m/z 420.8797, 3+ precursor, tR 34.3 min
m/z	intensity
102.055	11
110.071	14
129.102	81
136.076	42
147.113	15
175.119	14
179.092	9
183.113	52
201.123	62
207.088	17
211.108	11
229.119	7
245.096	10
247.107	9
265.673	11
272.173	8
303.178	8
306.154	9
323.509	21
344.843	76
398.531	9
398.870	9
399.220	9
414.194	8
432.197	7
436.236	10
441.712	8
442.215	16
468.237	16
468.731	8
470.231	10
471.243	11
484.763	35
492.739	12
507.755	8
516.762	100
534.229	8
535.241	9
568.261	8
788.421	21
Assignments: 175.119 -> y1+ +R | 303.178 -> y2+ +Q | 265.673 -> y4++ +VK | 788.421 -> y6+ +EE | 468.237 -> y7++ +M(+15.99) | 516.762 -> y8++ +P | 344.843 -> y8+++ | 229.119 -> b2+ +EV | 436.236 -> y7-CH4SO++ | 484.763 -> y8-CH4SO++ | 507.755 -> y8-H2O++ | 211.108 -> b2-H2O+ | 535.241 -> b9-NH3++ | 102.055 -> a1+ | 201.123 -> a2+
First choice: EVPM(+15.99)EEVKQR
Certainty: 99%
PTMs: oxidation on M4
Elemental formula: C52H89N15O19S
Mass error: -0.6 ppm
Explained intensity: 49%
Protein's organism: Bacteroides intestinalis
Precursor neutral mass: 1259.617 Da
Order not fixed by the main ion series: E1-V2, V7-K8

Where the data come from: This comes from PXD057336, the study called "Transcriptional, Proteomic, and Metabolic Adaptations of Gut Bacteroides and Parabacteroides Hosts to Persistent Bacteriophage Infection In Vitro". Protease: trypsin. Instrument and fragmentation method: Orbitrap Exploris 480, HCD.